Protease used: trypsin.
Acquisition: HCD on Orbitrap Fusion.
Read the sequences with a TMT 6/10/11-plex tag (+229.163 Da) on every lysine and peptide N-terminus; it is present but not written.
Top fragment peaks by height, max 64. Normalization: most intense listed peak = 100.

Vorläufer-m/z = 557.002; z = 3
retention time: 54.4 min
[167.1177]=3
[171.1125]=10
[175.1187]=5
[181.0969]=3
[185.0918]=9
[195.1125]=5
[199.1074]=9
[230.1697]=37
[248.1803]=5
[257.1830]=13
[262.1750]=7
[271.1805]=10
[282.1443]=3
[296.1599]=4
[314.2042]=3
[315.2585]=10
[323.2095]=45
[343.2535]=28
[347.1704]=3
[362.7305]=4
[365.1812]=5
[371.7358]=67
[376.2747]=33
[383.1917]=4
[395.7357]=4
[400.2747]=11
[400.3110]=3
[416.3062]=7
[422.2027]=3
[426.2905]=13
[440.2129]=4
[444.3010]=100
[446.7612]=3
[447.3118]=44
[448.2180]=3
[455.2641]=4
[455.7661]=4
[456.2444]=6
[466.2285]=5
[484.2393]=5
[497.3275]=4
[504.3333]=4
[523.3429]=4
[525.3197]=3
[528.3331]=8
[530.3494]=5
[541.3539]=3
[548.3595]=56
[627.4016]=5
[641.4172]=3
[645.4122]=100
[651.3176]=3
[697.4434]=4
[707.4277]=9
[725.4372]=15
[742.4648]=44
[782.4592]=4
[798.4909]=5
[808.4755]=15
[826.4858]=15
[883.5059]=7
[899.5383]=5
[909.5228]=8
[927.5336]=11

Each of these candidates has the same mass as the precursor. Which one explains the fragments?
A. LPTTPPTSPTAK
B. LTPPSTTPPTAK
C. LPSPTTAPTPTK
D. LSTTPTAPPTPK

(B)

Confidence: confident
Annotation:
167.1177	int PP-28
171.1125	int TP-28
181.0969	int TP-18
185.0918	int PS
195.1125	int PP
199.1074	int TP
230.1697	intact tag
282.1443	int PPS
296.1599	int TPP
314.2042	y4-18^2
315.2585	a1
323.2095	y4^2
343.2535	b1
362.7305	y5-18^2
371.7358	y5^2
376.2747	y1
383.1917	int TPPS
416.3062	a2
426.2905	b2-18
444.3010	b2
447.3118	y2
484.2393	int PPSTT
523.3429	b3-18
530.3494	y3-18
541.3539	b3
548.3595	y3
627.4016	y4-18
645.4122	y4
697.4434	a5
707.4277	b5-18
725.4372	b5
742.4648	y5
798.4909	a6
808.4755	b6-18
826.4858	b6
899.5383	a7
909.5228	b7-18
927.5336	b7